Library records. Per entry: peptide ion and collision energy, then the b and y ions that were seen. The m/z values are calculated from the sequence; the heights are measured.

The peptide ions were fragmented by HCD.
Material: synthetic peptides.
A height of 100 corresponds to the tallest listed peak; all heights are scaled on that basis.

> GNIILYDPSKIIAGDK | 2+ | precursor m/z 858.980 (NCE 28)
(1570.848 | 4) b15 | (1455.821 | 1) b14 | (1432.805 | 12) y13 |
(1398.799 | 4) b13 | (1327.762 | 7) b12 | (1319.721 | 51) y12 |
(1214.678 | 5) b11 | (1206.636 | 66) y11 | (1101.594 | 1) b10 |
(1043.573 | 40) y10 | (928.546 | 67) y9 | (831.493 | 3) y8 |
(830.469 | 3) y15^2 | (789.414 | 5) b7 | (773.448 | 12) y14^2 |
(744.461 | 2) y7 | (716.906 | 38) y13^2 | (674.387 | 8) b6 |
(660.364 | 32) y12^2 | (616.366 | 5) y6 | (603.822 | 8) y11^2 |
(522.290 | 2) y10^2 | (511.324 | 22) b5 | (503.282 | 11) y5 |
(464.777 | 3) y9^2 | (398.240 | 67) b4 | (390.198 | 20) y4 |
(319.161 | 15) y3 | (285.156 | 100) b3 | (262.140 | 5) y2 |
(172.072 | 26) b2 | (147.113 | 8) y1

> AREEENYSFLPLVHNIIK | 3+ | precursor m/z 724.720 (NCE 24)
(1280.772 | 2) y11 | (1239.564 | 23) b10 | (1193.740 | 4) y10 |
(1126.480 | 42) b9 | (1046.672 | 6) y9 | (1013.523 | 5) b17^2 |
(979.412 | 13) b8 | (973.007 | 1) y16^2 | (956.981 | 6) b16^2 |
(933.588 | 100) y8 | (900.439 | 2) b15^2 | (892.380 | 4) b7 |
(843.418 | 2) b14^2 | (836.535 | 5) y7 | (774.888 | 1) b13^2 |
(729.316 | 7) b6 | (723.451 | 8) y6 | (722.422 | 1) y12^2 |
(668.812 | 2) b11^2 | (640.890 | 2) y11^2 | (624.383 | 8) y5 |
(620.286 | 8) b10^2 | (615.273 | 2) b5 | (597.374 | 2) y10^2 |
(563.744 | 7) b9^2 | (523.840 | 9) y9^2 | (490.209 | 7) b8^2 |
(487.324 | 3) y4 | (486.231 | 1) b4 | (467.298 | 60) y8^2 |
(446.693 | 4) b7^2 | (418.771 | 1) y7^2 | (373.281 | 1) y3 |
(365.162 | 1) b6^2 | (362.229 | 1) y6^2 | (312.695 | 1) y5^2 |
(260.197 | 3) y2 | (228.146 | 1) b2 | (147.113 | 6) y1

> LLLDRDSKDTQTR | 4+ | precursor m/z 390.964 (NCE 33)
(950.454 | 2) y8 | (835.427 | 3) y7 | (748.395 | 3) y6 |
(667.837 | 51) y11^2 | (620.300 | 100) y5 | (611.295 | 49) y10^2 |
(579.312 | 1) b10^2 | (553.781 | 19) y9^2 | (505.273 | 88) y4 |
(483.255 | 15) y12^3 | (475.731 | 2) y8^2 | (445.560 | 38) y11^3 |
(418.217 | 28) y7^2 | (407.865 | 4) y10^3 | (404.225 | 32) y3 |
(374.701 | 8) y6^2 | (369.523 | 7) y9^3 | (310.654 | 1) y5^2 |
(279.147 | 1) y7^3 | (276.167 | 25) y2 | (253.140 | 3) y4^2 |
(227.175 | 13) b2 | (202.616 | 1) y3^2 | (175.119 | 24) y1

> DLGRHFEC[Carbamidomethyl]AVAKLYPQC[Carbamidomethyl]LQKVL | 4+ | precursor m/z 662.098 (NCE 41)
(1256.584 | 18) b11 | (1185.547 | 16) b10 | (1086.479 | 17) b9 |
(985.550 | 13) y8 | (855.411 | 26) b7 | (830.917 | 19) b14^2 |
(806.424 | 11) y20^3 | (749.385 | 38) b13^2 | (726.368 | 9) b6 |
(692.843 | 15) b12^2 | (629.317 | 21) b16^3 | (628.796 | 28) b11^2 |
(593.277 | 26) b10^2 | (579.300 | 64) b5 | (543.743 | 100) b9^2 |
(508.224 | 80) b8^2 | (442.241 | 31) b4 | (428.209 | 41) b7^2 |
(363.688 | 12) b6^2 | (359.265 | 15) y3 | (290.154 | 11) b5^2 |
(286.140 | 7) b3 | (231.170 | 17) y2 | (229.118 | 22) b2 |
(132.102 | 53) y1

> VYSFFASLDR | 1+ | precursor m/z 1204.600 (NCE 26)
(1030.488 | 6) b9 | (942.468 | 4) y8 | (915.461 | 2) b8 |
(855.436 | 2) y7 | (802.377 | 3) b7 | (715.345 | 8) b6 |
(708.367 | 2) y6 | (644.308 | 3) b5 | (561.299 | 3) y5 |
(497.239 | 2) b4 | (490.262 | 3) y4 | (403.230 | 2) y3 |
(350.171 | 2) b3 | (290.146 | 3) y2 | (263.139 | 1) b2 |
(175.119 | 100) y1

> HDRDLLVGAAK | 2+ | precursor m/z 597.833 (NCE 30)
(1048.553 | 50) b10 | (977.516 | 63) b9 | (942.573 | 15) y9 |
(906.479 | 32) b8 | (849.458 | 42) b7 | (750.389 | 40) b6 |
(671.445 | 5) y7 | (637.305 | 11) b5 | (529.304 | 4) y10^2 |
(524.780 | 36) b10^2 | (524.221 | 8) b4 | (489.262 | 100) b9^2 |
(471.790 | 31) y9^2 | (453.743 | 63) b8^2 | (445.277 | 22) y5 |
(425.233 | 20) b7^2 | (409.194 | 4) b3 | (375.698 | 13) b6^2 |
(346.208 | 54) y4 | (289.187 | 18) y3 | (253.093 | 13) b2 |
(218.150 | 48) y2 | (147.113 | 74) y1

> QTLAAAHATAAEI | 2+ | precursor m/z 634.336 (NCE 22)
(1136.569 | 19) b12 | (1038.558 | 16) y11 | (1007.527 | 43) b11 |
(936.490 | 13) b10 | (925.474 | 20) y10 | (865.453 | 12) b9 |
(854.437 | 8) y9 | (783.400 | 8) y8 | (568.788 | 100) b12^2 |
(504.267 | 19) b11^2 | (504.266 | 19) y5 | (468.749 | 13) b10^2 |
(414.235 | 11) b4 | (403.219 | 9) y4 | (343.198 | 22) b3 |
(332.182 | 10) y3 | (261.145 | 32) y2 | (230.114 | 16) b2 |
(132.102 | 31) y1

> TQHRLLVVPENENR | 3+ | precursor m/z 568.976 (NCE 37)
(956.480 | 5) y8 | (947.578 | 8) b8 | (857.411 | 7) y7 |
(848.510 | 34) b7 | (758.343 | 100) y6 | (749.442 | 27) b6 |
(738.408 | 8) y12^2 | (661.290 | 25) y5 | (636.358 | 13) b5 |
(532.247 | 25) y4 | (523.274 | 10) b4 | (429.209 | 3) y7^2 |
(424.759 | 17) b7^2 | (418.204 | 3) y3 | (379.675 | 24) y6^2 |
(375.224 | 35) b6^2 | (318.682 | 19) b5^2 | (289.162 | 9) y2 |
(262.140 | 7) b4^2 | (230.114 | 6) b2 | (175.119 | 26) y1

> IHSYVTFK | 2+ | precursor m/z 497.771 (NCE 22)
(881.452 | 5) y7 | (848.430 | 3) b7 | (744.393 | 100) y6 |
(701.362 | 2) b6 | (657.361 | 7) y5 | (600.314 | 2) b5 |
(501.246 | 1) b4 | (494.297 | 2) y4 | (441.229 | 95) y7^2 |
(395.229 | 4) y3 | (351.184 | 1) b6^2 | (338.182 | 5) b3 |
(294.181 | 5) y2 | (251.150 | 57) b2 | (147.113 | 6) y1

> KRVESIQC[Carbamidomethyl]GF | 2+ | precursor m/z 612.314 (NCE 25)
(1095.525 | 4) y9 | (1058.541 | 8) b9 | (1001.520 | 7) b8 |
(939.424 | 2) y8 | (841.489 | 100) b7 | (840.356 | 1) y7 |
(713.430 | 45) b6 | (711.313 | 5) y6 | (624.281 | 3) y5 |
(600.346 | 7) b5 | (529.774 | 57) b9^2 | (513.314 | 19) b4 |
(511.197 | 22) y4 | (501.263 | 64) b8^2 | (421.248 | 12) b7^2 |
(384.272 | 3) b3 | (383.138 | 91) y3 | (357.219 | 1) b6^2 |
(285.203 | 4) b2 | (223.108 | 22) y2 | (166.086 | 14) y1

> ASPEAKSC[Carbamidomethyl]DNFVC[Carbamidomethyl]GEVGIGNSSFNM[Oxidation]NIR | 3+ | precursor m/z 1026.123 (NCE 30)
(1751.736 | 4) b16 | (1652.668 | 8) b15 | (1610.759 | 8) y15 |
(1523.625 | 3) b14 | (1466.604 | 5) b13 | (1424.695 | 13) y13 |
(1325.627 | 63) y12 | (1306.573 | 30) b12 | (1268.605 | 13) y11 |
(1207.523 | 11) b23^2 | (1207.505 | 11) b11 | (1155.521 | 100) y10 |
(1098.500 | 24) y9 | (1060.436 | 9) b10 | (984.457 | 26) y8 |
(946.393 | 4) b9 | (904.883 | 8) b17^2 | (897.425 | 29) y7 |
(885.898 | 3) y16^2 | (876.372 | 4) b16^2 | (831.367 | 3) b8 |
(826.838 | 16) b15^2 | (810.393 | 15) y6 | (762.316 | 6) b14^2 |
(733.806 | 10) b13^2 | (712.851 | 9) y13^2 | (671.336 | 2) b7 |
(663.324 | 29) y5 | (663.317 | 29) y12^2 | (653.790 | 4) b12^2 |
(634.806 | 3) y11^2 | (604.256 | 13) b11^2 | (584.304 | 3) b6 |
(578.264 | 4) y10^2 | (549.281 | 7) y4 | (530.722 | 3) b10^2 |
(456.209 | 6) b5 | (402.246 | 11) y3 | (385.172 | 7) b4 |
(288.203 | 7) y2 | (175.119 | 13) y1 | (159.076 | 5) b2

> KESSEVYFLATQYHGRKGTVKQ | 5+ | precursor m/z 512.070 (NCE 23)
(970.452 | 5) b8 | (867.476 | 4) y15^2 | (823.383 | 20) b7 |
(793.942 | 16) y14^2 | (737.400 | 30) y13^2 | (701.881 | 12) y12^2 |
(666.030 | 3) y17^3 | (660.320 | 65) b6 | (651.357 | 5) y11^2 |
(633.008 | 36) y16^3 | (587.328 | 6) y10^2 | (578.653 | 100) y15^3 |
(561.251 | 37) b5 | (542.271 | 2) b9^2 | (529.630 | 81) y14^3 |
(505.796 | 2) y9^2 | (491.936 | 57) y13^3 | (485.729 | 4) b8^2 |
(468.257 | 15) y12^3 | (432.209 | 3) b4 | (412.195 | 7) b7^2 |
(330.664 | 2) b6^2 | (147.076 | 12) y1